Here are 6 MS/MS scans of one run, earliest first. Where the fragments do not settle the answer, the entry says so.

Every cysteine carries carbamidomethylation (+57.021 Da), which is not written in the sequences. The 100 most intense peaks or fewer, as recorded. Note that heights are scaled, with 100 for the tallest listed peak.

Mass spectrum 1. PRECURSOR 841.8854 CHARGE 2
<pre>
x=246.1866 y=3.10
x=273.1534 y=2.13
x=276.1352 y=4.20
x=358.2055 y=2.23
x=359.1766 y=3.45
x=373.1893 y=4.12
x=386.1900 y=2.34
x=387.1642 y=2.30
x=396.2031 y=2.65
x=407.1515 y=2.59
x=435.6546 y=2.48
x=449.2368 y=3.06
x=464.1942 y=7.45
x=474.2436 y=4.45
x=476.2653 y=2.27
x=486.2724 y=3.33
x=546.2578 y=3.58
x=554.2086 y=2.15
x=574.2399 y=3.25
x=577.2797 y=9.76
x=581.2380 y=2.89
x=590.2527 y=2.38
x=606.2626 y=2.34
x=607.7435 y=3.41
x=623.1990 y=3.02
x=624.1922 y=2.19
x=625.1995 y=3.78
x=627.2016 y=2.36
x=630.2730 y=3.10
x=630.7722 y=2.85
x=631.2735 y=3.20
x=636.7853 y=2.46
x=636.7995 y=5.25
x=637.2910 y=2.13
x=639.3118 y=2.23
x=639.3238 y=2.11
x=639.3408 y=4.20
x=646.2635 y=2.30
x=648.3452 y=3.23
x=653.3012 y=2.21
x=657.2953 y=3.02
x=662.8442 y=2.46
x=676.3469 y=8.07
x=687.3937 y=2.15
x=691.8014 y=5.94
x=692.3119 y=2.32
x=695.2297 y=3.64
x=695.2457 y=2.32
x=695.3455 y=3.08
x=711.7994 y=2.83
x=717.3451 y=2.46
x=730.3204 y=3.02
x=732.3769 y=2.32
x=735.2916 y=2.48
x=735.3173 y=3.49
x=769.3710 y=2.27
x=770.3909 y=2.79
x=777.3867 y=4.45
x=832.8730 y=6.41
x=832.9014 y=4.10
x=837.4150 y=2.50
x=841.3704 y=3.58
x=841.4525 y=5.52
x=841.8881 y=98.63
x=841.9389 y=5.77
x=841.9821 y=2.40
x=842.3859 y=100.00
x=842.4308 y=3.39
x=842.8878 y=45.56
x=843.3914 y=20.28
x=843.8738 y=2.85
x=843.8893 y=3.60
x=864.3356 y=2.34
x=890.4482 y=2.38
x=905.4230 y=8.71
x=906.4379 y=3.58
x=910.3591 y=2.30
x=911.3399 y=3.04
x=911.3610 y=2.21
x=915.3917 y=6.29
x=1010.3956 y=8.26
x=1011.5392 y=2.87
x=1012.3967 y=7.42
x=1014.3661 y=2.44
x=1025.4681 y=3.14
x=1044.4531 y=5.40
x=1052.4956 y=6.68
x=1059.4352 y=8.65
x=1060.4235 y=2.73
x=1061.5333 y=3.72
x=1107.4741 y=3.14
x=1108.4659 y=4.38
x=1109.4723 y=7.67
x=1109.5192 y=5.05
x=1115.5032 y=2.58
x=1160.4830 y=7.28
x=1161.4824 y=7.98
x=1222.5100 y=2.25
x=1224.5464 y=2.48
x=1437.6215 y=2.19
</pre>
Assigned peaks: 476.2653 [y4]; 639.3408 [y5]; 905.4230 [y7]; 1052.4956 [y8]; 1109.5192 [y9]; 636.7995 [y10^2+]; 574.2399 [b5]; 631.2735 [b6]; 915.3917 [b8]; 1044.4531 [b9]; 1437.6215 [b12]; 546.2578 [y9-H2O^2+]; 692.3119 [y11-H2O^2+]; 832.8730 [parent-H2O^2+]; 841.8881 [parent^2+]; 842.3859 [parent^2+ iso1]; 842.8878 [parent^2+ iso2]; 843.3914 [parent^2+ iso3]
First choice: (pyro)-ELGEYGFHEYTEVK
Certainty: moderate, 65%
Alternatives: anything else, very weak, 35%

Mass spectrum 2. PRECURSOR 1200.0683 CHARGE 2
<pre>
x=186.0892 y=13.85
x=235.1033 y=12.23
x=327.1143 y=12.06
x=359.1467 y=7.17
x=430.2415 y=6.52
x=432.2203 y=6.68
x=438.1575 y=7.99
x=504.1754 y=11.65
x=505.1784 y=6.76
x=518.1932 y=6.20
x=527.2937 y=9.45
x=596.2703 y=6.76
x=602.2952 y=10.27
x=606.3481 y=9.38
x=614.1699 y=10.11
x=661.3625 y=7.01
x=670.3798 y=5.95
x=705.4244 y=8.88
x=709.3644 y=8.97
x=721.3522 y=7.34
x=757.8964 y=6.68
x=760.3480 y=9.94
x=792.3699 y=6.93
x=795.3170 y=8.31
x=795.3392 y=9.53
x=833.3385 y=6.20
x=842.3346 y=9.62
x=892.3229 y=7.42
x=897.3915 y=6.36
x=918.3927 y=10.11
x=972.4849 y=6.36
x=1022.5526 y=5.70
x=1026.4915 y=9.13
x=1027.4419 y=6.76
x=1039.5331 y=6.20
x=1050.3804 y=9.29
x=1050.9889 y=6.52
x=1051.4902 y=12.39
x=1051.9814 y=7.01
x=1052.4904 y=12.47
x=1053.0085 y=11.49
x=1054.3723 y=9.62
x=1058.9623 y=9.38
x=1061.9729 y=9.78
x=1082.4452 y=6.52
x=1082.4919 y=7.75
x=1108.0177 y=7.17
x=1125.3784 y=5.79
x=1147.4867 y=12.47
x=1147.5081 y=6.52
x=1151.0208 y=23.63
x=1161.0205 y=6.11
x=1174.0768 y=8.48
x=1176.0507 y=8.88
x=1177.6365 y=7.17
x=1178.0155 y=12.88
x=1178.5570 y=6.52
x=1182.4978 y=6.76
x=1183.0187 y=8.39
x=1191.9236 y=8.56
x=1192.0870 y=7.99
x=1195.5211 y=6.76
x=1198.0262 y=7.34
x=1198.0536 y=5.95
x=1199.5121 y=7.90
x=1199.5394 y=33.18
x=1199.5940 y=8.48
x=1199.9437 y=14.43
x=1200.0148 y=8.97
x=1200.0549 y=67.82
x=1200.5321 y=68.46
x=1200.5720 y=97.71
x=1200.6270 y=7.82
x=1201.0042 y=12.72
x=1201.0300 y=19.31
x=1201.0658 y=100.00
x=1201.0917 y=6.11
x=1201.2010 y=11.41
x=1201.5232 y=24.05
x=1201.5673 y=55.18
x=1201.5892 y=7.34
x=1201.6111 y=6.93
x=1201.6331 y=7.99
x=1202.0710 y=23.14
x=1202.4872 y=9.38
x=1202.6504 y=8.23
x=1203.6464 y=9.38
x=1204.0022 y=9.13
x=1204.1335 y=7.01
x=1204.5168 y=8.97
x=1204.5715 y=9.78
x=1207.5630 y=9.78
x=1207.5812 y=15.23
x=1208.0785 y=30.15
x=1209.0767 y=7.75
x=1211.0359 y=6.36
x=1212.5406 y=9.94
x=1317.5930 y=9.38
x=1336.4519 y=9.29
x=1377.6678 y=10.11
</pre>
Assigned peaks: 430.2415 [y4]; 602.2952 [y6]; 897.3915 [y16^2+]; 1050.9889 [y19^2+]; 186.0892 [b2]; 705.4244 [b7]; 1022.5526 [b10]; 1051.4902 [y19^2+ iso1]
First choice: GQIPPLVTTDCMIQDQGN(deam)ASPR
Certainty: weak, 40%
Alternatives: anything else, weak, 60%

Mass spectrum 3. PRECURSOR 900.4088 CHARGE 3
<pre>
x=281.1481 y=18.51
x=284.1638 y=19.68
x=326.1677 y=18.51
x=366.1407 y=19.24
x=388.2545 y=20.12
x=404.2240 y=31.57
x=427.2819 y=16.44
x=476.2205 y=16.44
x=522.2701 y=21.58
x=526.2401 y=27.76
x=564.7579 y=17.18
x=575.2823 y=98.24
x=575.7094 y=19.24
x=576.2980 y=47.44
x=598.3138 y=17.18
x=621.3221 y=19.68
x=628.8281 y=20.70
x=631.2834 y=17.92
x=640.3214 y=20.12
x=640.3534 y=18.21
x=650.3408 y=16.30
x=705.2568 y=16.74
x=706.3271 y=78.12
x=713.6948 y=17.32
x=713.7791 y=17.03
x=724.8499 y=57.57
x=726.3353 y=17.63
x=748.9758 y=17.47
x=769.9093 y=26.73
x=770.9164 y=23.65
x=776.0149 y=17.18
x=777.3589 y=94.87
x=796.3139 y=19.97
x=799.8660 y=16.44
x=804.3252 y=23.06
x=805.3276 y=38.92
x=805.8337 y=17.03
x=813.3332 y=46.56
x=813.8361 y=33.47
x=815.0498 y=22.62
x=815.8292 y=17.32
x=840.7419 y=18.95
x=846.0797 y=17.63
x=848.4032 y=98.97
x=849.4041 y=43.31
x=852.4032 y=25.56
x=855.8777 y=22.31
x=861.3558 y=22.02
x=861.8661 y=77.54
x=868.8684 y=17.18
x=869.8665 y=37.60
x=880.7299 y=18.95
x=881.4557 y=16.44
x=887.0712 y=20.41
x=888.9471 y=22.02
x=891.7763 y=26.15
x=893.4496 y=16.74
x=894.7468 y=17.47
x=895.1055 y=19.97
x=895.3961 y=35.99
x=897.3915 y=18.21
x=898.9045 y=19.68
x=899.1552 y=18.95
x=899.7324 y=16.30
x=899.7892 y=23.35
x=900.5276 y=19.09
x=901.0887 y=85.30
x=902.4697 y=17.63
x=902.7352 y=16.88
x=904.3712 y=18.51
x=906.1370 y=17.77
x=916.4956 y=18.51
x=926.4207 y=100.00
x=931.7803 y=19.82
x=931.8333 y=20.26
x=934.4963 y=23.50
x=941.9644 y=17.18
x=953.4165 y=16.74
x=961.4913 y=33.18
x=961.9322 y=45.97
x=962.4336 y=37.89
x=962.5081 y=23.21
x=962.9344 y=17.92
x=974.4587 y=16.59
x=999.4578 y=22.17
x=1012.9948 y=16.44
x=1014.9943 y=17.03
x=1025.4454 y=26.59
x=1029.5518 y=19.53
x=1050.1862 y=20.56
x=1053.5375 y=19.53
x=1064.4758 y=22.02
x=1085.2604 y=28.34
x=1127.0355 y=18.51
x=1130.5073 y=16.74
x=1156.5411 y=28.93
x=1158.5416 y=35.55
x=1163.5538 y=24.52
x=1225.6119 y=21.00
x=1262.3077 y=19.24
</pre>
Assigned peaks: 404.2240 [y3]; 575.2823 [y5]; 706.3271 [y6]; 777.3589 [y7]; 848.4032 [y8]; 961.4913 [y9]; 575.7094 [b9^2+]; 813.3332 [b13^2+]; 869.8665 [b14^2+]; 926.4207 [b15^2+]; 961.9322 [b16^2+]; 804.3252 [b13-H2O^2+]; 861.3558 [b14-NH3^2+]; 953.4165 [b16-NH3^2+]; 894.7468 [parent-NH3^3+]; 813.8361 [b13^2+ iso1]; 849.4041 [y8 iso1]; 962.4336 [b16^2+ iso1]; 962.9344 [b16^2+ iso2]
First choice: N(deam)EMNCKEDQFQLSLLAAMGNTQR
Certainty: weak, 55%
Alternatives: NEMN(deam)CKEDQFQLSLLAAMGNTQR, very weak, 25%; NEMNCKEDQ(deam)FQLSLLAAMGNTQR, very weak, 5%; anything else, very weak, 15%

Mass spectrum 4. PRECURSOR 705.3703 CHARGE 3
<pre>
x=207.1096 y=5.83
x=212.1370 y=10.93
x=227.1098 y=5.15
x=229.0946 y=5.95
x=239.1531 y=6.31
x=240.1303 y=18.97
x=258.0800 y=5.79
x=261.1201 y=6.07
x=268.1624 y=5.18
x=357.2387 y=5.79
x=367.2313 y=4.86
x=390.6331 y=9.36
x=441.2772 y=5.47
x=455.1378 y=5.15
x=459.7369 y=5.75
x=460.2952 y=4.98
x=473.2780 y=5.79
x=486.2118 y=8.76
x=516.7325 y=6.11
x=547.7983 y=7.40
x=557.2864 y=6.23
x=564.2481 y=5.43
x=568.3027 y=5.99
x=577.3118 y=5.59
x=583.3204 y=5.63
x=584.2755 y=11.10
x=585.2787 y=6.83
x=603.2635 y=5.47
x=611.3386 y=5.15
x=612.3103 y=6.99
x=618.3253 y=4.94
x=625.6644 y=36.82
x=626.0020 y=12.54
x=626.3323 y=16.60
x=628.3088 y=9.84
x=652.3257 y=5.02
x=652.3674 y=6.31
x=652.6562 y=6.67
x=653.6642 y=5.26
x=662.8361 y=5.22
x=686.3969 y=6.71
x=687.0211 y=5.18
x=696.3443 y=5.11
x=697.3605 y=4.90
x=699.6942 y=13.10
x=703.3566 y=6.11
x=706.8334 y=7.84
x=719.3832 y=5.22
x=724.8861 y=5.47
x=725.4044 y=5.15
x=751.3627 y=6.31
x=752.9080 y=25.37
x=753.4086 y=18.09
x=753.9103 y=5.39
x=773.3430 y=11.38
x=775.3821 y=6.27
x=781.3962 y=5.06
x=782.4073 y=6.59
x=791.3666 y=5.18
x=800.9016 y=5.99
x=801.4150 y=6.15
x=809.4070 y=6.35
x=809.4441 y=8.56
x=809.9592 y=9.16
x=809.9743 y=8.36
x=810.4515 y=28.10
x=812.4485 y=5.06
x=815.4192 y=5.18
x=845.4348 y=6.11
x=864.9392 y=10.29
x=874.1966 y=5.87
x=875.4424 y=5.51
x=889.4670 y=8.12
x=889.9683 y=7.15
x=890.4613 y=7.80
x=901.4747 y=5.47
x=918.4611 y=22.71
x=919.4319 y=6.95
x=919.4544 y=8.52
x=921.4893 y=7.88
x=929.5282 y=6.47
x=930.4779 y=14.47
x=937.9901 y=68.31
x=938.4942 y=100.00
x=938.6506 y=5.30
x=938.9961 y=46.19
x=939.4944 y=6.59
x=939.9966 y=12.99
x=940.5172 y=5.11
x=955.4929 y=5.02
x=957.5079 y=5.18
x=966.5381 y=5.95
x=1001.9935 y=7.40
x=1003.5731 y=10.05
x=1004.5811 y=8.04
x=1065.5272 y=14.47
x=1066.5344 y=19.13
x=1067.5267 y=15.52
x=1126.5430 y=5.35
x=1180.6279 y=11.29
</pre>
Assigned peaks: 652.3674 [y5]; 781.3962 [y6]; 918.4611 [y7]; 459.7369 [y7^2+]; 1065.5272 [y8]; 752.9080 [y13^2+]; 809.4441 [y14^2+]; 889.4670 [y15^2+]; 937.9901 [y16^2+]; 625.6644 [y16^3+]; 240.1303 [b2]; 782.4073 [b14^2+]; 212.1370 [a2]; 699.6942 [parent-NH3^3+]; 626.0020 [y16^3+ iso1]; 626.3323 [y16^3+ iso2]; 753.4086 [y13^2+ iso1]; 753.9103 [y13^2+ iso2]; 889.9683 [y15^2+ iso1]; 938.4942 [y16^2+ iso1]; 938.9961 [y16^2+ iso2]; 939.4944 [y16^2+ iso3]; 1066.5344 [y8 iso1]
First choice: (+26)-VNPCIGGVILFHETLYQK
Certainty: strong, 85%
Alternatives: anything else, very weak, 15%
Residues whose order the peaks leave open: V1-N2, G6-L10, L15-K18

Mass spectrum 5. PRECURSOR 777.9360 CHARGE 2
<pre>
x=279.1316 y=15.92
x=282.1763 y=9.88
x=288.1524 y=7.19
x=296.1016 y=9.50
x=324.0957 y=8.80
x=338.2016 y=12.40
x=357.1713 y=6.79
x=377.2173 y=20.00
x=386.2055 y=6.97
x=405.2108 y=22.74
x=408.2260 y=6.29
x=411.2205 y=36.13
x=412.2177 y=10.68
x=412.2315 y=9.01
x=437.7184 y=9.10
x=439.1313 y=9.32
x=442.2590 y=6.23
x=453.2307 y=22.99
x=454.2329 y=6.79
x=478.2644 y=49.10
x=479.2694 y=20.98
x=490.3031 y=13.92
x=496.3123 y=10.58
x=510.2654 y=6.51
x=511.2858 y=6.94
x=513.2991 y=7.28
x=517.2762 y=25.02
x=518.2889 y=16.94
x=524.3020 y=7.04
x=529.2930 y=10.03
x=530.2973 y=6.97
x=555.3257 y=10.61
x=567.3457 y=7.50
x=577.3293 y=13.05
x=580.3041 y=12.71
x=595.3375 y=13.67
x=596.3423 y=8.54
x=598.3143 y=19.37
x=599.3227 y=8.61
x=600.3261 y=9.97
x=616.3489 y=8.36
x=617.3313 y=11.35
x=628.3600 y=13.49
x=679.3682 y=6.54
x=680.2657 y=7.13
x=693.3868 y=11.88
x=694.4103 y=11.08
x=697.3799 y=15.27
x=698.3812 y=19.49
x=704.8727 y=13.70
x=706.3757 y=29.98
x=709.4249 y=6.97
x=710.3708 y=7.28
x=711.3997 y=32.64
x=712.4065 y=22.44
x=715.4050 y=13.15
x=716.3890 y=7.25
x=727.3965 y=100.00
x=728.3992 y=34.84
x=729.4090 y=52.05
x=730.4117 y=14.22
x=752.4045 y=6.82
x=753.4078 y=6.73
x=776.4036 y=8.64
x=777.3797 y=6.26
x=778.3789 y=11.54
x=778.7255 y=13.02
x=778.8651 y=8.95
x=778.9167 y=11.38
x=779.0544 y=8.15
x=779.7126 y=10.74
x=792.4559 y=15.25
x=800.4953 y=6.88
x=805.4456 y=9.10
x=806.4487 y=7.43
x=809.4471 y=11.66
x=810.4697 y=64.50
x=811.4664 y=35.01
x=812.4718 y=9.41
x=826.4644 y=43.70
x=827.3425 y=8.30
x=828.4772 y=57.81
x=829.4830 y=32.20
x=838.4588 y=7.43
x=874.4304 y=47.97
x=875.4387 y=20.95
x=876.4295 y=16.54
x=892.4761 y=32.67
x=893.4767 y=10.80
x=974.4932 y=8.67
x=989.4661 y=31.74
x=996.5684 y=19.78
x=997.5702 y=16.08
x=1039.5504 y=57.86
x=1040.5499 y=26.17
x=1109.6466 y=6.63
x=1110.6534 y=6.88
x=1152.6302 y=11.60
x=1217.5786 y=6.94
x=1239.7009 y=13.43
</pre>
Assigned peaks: 727.3965 [y7]; 826.4644 [y8]; 288.1524 [b3]; 529.2930 [b5]; 729.4090 [b7]; 828.4772 [b8]; 996.5684 [b10]; 1109.6466 [b11]; 710.3708 [y7-NH3]; 809.4471 [y8-NH3]; 511.2858 [b5-H2O]; 598.3143 [b6-H2O]; 711.3997 [b7-H2O]; 810.4697 [b8-H2O]; 411.2205 [int. PALE]; 524.3020 [int. PALEI]; 595.3375 [int. PALEIA]; 530.2973 [b5 iso1]; 596.3423 [int. PALEIA iso1]; 599.3227 [b6-H2O iso1]; 712.4065 [b7-H2O iso1]; 728.3992 [y7 iso1]; 730.4117 [b7 iso1]; 811.4664 [b8-H2O iso1]; 812.4718 [b8-H2O iso2]; 829.4830 [b8 iso1]; 997.5702 [b10 iso1]; 1110.6534 [b11 iso1]
First choice: ISSIQSIVPALEIAN
Certainty: very strong, 99%
Residues whose order the peaks leave open: I1-S3, I4-Q5, S6-I7, P9-A10, E12-N15

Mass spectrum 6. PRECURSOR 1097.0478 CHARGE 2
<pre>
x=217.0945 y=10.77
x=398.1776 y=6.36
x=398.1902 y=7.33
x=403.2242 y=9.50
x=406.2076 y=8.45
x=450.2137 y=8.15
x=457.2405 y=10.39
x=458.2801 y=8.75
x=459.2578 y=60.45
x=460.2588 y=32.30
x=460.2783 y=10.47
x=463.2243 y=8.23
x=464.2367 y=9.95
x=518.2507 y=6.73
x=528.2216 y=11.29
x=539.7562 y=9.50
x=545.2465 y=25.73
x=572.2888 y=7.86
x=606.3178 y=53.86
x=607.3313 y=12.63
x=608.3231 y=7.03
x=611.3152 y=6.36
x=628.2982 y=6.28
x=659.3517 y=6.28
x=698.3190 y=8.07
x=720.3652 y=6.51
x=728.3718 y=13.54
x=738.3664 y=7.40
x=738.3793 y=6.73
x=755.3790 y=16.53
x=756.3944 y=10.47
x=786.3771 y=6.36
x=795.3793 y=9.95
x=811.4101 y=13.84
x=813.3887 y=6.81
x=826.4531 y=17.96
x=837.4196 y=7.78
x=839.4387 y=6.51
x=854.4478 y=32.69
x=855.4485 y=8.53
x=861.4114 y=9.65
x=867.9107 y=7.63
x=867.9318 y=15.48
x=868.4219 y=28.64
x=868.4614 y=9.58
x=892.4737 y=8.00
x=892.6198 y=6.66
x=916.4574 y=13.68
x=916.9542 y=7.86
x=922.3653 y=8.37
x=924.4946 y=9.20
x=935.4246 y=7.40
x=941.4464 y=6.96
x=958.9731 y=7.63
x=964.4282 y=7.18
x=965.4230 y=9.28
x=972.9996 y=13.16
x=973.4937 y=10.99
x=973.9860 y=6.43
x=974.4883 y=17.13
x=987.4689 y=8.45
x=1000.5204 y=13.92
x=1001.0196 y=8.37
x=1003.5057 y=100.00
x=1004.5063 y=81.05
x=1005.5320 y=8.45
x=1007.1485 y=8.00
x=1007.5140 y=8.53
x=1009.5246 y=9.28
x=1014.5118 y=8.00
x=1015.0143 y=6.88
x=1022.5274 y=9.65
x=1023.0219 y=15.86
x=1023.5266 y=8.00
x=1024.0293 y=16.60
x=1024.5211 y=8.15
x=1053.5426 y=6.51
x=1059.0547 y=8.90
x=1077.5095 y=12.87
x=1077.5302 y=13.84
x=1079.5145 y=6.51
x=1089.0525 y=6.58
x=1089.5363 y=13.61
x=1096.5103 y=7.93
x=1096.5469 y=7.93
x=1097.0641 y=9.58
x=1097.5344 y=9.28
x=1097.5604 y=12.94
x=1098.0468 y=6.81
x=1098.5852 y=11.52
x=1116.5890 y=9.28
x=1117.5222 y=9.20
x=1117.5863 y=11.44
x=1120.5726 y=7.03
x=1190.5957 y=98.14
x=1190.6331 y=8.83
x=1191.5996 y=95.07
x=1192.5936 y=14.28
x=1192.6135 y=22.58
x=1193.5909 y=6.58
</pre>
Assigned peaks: 459.2578 [y4]; 720.3652 [y6]; 1003.5057 [y8]; 1116.5890 [y9]; 463.2243 [b4]; 964.4282 [b9]; 1077.5095 [b10]; 1190.5957 [b11]; 867.9318 [b15^2+]; 916.4574 [b16^2+]; 972.9996 [b17^2+]; 1022.5274 [b18^2+]; 728.3718 [b13-H2O^2+]; 545.2465 [int. PWNF]; 460.2588 [y4 iso1]; 916.9542 [b16^2+ iso1]; 973.4937 [b17^2+ iso1]; 1004.5063 [y8 iso1]; 1023.0219 [b18^2+ iso1]; 1023.5266 [b18^2+ iso2]; 1024.0293 [b18^2+ iso3]; 1117.5863 [y9 iso1]; 1191.5996 [b11 iso1]; 1192.5936 [b11 iso2]; 1193.5909 [b11 iso3]
First choice: HEPVGVCGQIIPWNFPLVM
Certainty: very strong, 99%
Residues whose order the peaks leave open: H1-V4, G5-Q9, P12-W13, N14-F15

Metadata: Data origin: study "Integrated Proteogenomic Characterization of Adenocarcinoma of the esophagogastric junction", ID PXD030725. Origin (species): Homo sapiens. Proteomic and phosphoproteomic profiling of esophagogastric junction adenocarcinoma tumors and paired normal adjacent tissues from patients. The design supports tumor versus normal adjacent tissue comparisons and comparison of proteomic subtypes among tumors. Conditions of this sample: material: esophagogastric junction tissue. The proteins underwent trypsin digestion. Tandem mass spectra were obtained on autoflex.